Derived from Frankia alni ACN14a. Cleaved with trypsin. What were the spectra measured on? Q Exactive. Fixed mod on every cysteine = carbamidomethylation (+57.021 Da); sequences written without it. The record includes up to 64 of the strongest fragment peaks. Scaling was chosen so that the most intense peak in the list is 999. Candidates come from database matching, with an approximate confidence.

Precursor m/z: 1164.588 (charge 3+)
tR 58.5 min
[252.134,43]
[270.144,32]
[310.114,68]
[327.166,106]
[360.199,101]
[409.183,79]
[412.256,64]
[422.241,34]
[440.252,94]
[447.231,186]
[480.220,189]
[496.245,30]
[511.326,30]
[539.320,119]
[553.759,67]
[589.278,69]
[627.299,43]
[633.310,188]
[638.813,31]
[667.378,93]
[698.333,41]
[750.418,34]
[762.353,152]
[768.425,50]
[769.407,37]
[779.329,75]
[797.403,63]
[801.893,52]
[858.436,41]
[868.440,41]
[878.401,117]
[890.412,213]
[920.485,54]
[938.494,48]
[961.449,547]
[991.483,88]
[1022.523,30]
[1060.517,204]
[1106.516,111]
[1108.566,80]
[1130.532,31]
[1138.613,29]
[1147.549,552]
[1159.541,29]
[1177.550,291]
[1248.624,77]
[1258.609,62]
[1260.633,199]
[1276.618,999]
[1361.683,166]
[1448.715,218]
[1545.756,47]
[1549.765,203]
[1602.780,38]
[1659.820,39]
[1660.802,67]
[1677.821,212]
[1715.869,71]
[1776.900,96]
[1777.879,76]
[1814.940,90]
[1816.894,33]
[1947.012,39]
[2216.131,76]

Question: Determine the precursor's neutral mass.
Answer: 3490.742 Da; that is (m/z − 1.00728) times 3.

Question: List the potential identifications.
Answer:
* DGHVAPSDVLDAVPTAGLVQTSTLSVAQEWSGQR, probability 99%

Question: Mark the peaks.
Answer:
252.134,int(PTA-18)
270.144,int(PTA)
310.114,b3
327.166,int(PTAG)
360.199,y3
409.183,b4
440.252,int(PTAGL)
447.231,y4
480.220,b5
496.245,b10(2+)
539.320,int(PTAGLV)
553.759,b11(2+)
589.278,b12(2+)
627.299,int(PSDVLD)
633.310,y5
638.813,b13(2+)
762.353,y6
779.329,b8
801.893,b17(2+)
858.436,b18(2+)
878.401,b9
890.412,y7
961.449,y8
991.483,b10
1022.523,b21(2+)
1060.517,y9
1106.516,b11
1108.566,y21(2+)
1130.532,y10-17
1147.549,y10
1159.541,b12-18
1177.550,b12
1248.624,a13
1258.609,b13-18
1260.633,y11
1276.618,b13
1361.683,y12
1448.715,y13
1545.756,b16
1549.765,y14
1602.780,b17
1659.820,y15-18
1660.802,y15-17
1677.821,y15
1715.869,b18
1776.900,y16
1814.940,b19
2216.131,y21

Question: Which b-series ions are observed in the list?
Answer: b3, b4, b5, b8, b9, b10, b11, b12, b13, b16, b17, b18, b19 and b21.